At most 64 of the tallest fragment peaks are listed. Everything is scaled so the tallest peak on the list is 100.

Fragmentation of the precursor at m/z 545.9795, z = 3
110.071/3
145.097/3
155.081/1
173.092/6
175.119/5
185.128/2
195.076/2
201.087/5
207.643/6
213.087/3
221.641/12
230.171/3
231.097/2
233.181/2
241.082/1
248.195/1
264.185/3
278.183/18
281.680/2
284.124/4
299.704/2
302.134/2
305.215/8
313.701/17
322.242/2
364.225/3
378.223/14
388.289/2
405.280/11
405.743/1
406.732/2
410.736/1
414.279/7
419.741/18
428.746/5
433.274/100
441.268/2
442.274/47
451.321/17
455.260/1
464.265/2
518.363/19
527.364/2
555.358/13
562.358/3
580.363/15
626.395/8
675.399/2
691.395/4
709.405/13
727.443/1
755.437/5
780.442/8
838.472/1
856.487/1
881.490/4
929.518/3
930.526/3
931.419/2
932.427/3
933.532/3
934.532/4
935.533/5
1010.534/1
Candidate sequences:
- (tmtpro)-HLAETAEEK(tmtpro) | 99%
Chemical formula: C59[13C]14H120N14[15N]4O23 | Backbone bonds with an ion: 8 of 8 | Protein: Neuron navigator 1 (NAV1, Q8NEY1) | Species: Homo sapiens | Neutral mass: 1634.917 Da
What each peak is:
ion	m/z
Imm-H	110.07
internal-TA-CO	145.10
internal-TA-H2O	155.08
internal-TA	173.09
internal-LA	185.13
internal-AE	201.09
internal-ET-H2O	213.09
b1²⁺	221.64
internal-ET	231.10
b2²⁺	278.18
y2-H2O²⁺	281.68
internal-AET-H2O	284.12
internal-AET	302.13
whole tag	305.22
b3²⁺	313.70
b4²⁺	378.22
a1	414.28
b5-H2O²⁺	419.74
b5²⁺	428.75
b1	442.27
y1	451.32
b6-H2O²⁺	455.26
b6²⁺	464.27
a2	527.36
b2	555.36
y2-H2O	562.36
y2	580.36
b3	626.40
y3-H2O	691.40
y3	709.41
a4	727.44
b4	755.44
y4	780.44
b5-H2O	838.47
b5	856.49
y5	881.49
y6	1010.53

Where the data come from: Source organism: Homo sapiens. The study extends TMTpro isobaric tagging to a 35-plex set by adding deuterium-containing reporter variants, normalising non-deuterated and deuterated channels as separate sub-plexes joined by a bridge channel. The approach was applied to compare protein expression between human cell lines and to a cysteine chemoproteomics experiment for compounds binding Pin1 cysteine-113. Sample details: material: cells. Digestion: trypsin. For these spectra the fragmentation method was HCD.